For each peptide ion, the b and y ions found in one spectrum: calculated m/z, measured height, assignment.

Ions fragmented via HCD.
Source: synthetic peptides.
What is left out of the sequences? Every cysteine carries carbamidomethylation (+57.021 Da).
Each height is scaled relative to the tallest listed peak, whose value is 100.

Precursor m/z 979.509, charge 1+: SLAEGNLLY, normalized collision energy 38
182.081 [5] = y1
201.123 [100] = b2
272.160 [54] = b3
295.165 [9] = y2
401.203 [14] = b4
458.225 [9] = b5
572.267 [11] = b6
685.352 [15] = b7

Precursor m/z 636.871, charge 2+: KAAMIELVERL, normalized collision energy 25
132.102 [12] = y1
200.139 [34] = b2
271.176 [22] = b3
288.203 [21] = y2
402.217 [40] = b4
417.246 [19] = y3
515.301 [46] = b5
516.314 [36] = y4
571.324 [56] = b10++
629.398 [45] = y5
644.344 [21] = b6
757.428 [13] = b7
758.441 [92] = y6
856.496 [12] = b8
871.525 [79] = y7
985.539 [10] = b9
1002.565 [42] = y8
1073.602 [100] = y9
1144.639 [100] = y10

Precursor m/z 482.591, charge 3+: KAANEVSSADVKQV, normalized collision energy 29
118.086 [9] = y1
200.139 [1] = b2
237.158 [1] = y4++
246.145 [9] = y2
257.635 [8] = b5++
271.176 [3] = b3
294.671 [1] = y5++
307.169 [10] = b6++
330.190 [2] = y6++
350.685 [12] = b7++
373.706 [3] = y7++
374.240 [28] = y3
385.219 [6] = b4
417.222 [3] = y8++
473.308 [15] = y4
487.233 [1] = b10++
514.262 [100] = b5
588.335 [25] = y5
613.330 [23] = b6
659.372 [12] = y6
664.844 [6] = b13++
700.362 [9] = b7
746.404 [10] = y7
787.394 [7] = b8
833.436 [20] = y8
858.432 [1] = b9
973.458 [3] = b10
1072.527 [2] = b11
1200.622 [1] = b12

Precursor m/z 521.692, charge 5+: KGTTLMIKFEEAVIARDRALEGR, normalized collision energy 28
175.119 [2] = y1
186.124 [1] = b2
232.140 [2] = y2
351.206 [2] = y6++
361.183 [1] = y3
442.925 [3] = y12+++
485.939 [3] = y13+++
501.303 [3] = b5
521.293 [27] = b14+++
522.289 [100] = y9++
528.953 [8] = y14+++
545.304 [3] = y5
577.976 [33] = y15+++
620.674 [11] = y16+++
632.344 [4] = b6
635.349 [2] = b17+++
658.369 [6] = y17+++
702.049 [4] = y18+++
724.895 [1] = b13++
728.405 [1] = y13++
739.744 [1] = y19+++
745.428 [4] = b7
873.523 [1] = b8
930.508 [1] = y16++

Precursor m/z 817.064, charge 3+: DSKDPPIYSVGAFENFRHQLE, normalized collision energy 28
148.060 [3] = y1
203.066 [1] = b2
261.145 [3] = y2
272.124 [1] = b5++
320.650 [1] = b6++
331.161 [11] = b3
341.685 [1] = y5++
389.203 [1] = y3
415.219 [1] = y6++
446.188 [50] = b4
458.724 [1] = b8++
472.241 [2] = y7++
502.240 [3] = b9++
526.262 [3] = y4
536.762 [2] = y8++
543.241 [3] = b5
580.285 [4] = b11++
610.296 [2] = y9++
615.804 [1] = b12++
645.815 [1] = y10++
674.326 [5] = y11++
682.363 [3] = y5
723.860 [2] = y12++
753.378 [6] = b7
767.376 [3] = y13++
829.432 [3] = y6
848.908 [6] = y14++
905.450 [2] = y15++
916.441 [2] = b8
943.474 [4] = y7
953.976 [12] = y16++
962.465 [2] = b17++
1002.502 [100] = y17++
1030.995 [2] = b18++
1060.016 [15] = y18++
1072.517 [4] = y8
1095.024 [1] = b19++
1102.542 [1] = b10
1159.563 [1] = b11
1219.585 [3] = y9
1230.600 [1] = b12
1290.623 [1] = y10
1347.644 [4] = y11